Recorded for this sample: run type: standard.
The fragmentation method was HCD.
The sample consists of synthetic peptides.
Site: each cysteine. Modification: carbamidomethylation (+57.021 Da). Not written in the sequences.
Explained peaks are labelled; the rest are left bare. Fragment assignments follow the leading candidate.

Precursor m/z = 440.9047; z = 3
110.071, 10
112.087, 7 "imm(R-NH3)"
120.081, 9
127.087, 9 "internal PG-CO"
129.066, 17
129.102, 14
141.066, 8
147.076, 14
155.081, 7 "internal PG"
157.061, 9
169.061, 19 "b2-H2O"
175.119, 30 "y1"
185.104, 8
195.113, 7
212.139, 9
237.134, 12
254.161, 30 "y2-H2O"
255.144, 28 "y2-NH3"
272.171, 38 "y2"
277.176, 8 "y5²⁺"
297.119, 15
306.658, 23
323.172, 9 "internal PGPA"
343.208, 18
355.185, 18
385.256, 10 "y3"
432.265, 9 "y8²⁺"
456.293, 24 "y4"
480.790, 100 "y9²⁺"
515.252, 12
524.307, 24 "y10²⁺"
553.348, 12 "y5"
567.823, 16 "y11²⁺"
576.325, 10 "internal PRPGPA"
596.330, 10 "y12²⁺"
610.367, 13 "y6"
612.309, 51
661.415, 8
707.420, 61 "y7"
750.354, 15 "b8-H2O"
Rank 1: EGSSPRPGPAIPR (prob. 0.99)
Modified residues: none
Calculated mass: 1319.6946 Da
Matched intensity: 65%
Bonds covered: 12 of 12
Precursor neutral mass: 1319.692 Da
Residues the ladder does not order: none